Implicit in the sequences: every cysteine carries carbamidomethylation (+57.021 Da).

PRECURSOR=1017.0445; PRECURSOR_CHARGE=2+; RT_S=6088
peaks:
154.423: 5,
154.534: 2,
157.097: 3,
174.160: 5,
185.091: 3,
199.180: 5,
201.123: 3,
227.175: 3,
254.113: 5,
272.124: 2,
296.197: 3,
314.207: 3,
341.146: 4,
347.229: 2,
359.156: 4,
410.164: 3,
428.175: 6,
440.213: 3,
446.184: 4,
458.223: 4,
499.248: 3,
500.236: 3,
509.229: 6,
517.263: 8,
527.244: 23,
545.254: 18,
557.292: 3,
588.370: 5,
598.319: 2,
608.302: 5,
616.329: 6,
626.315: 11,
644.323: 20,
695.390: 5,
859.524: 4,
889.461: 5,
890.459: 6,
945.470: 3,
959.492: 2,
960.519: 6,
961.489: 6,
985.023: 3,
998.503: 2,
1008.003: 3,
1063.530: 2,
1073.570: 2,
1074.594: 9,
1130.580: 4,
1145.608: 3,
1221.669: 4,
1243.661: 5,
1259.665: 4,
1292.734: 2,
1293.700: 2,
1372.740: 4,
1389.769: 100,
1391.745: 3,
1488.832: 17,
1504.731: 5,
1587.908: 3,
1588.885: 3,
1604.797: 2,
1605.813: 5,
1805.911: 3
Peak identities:
- 1389.769: y13
- 527.244: b6-H2O
- 644.323: b7
- 545.254: b6
- 1488.832: y14
- 626.315: b7-H2O
- 1074.594: y10
- 517.263: a6
- 428.175: b5-H2O
- 616.329: a7
- 254.113: b3-H2O
- 695.390: y13++
- 588.370: y5
- 1221.669: y11
- 341.146: b4-H2O
- 359.156: b4
- 446.184: b5
- 1372.740: y13-NH3
- 458.223: internal PSSSV
- 859.524: y8
- 557.292: internal PSSSVV
- 185.091: b2
- 157.097: a2
- 1587.908: y15
- 296.197: internal VVP
- 959.492: b10
- 272.124: b3
- 1292.734: y12
Best hit: SPSSSVVPAFNTGTITQVIK, probability 99%
Precursor mass error: -4.7 ppm
Explained intensity: 68%
Bond coverage: 11 of 19
Protein match: AP-1 complex subunit gamma (Ap1g1, A0A8C2MXJ3)
Protein positions: 767-786
Protein's organism: Cricetulus griseus
Precursor neutral mass: 2032.074 Da
Specificity: one end was not made by the enzyme

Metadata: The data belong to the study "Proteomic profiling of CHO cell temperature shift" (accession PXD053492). Source organism: Cricetulus griseus. Conditions of this sample: strain: CHO-K1 (monoclonal antibody producing); material: cells; medium: SFM-II; treatment: temperature shift to 31 °C. The protease used was trypsin. Mass spectrometer Orbitrap Eclipse, fragmentation HCD.